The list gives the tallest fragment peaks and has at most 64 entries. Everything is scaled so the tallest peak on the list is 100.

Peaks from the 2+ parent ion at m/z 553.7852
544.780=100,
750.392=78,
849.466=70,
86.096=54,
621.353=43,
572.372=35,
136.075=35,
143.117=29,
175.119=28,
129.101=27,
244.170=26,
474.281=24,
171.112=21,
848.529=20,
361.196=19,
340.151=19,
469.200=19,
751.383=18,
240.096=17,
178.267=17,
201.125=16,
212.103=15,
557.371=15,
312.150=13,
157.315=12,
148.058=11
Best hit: QEVEFLWR
How sure: 0.99
Mods: none
Precursor error: +0.2 ppm
Bond coverage: 6 of 7
Precursor neutral mass: 1105.556 Da
Residues whose order the peaks leave open: Q1-E2
Annotated peaks:
mz,ion
175.12,y1
361.20,y2
474.28,y3
621.35,y4
750.39,y5
849.47,y6
240.10,b2-18
340.15,b3-17
469.20,b4-17
544.78,parent-18^2
86.10,imm(L/I)

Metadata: Sample details: organism: Saccharomyces cerevisiae. The proteins were cleaved with trypsin. Fragmentation = HCD.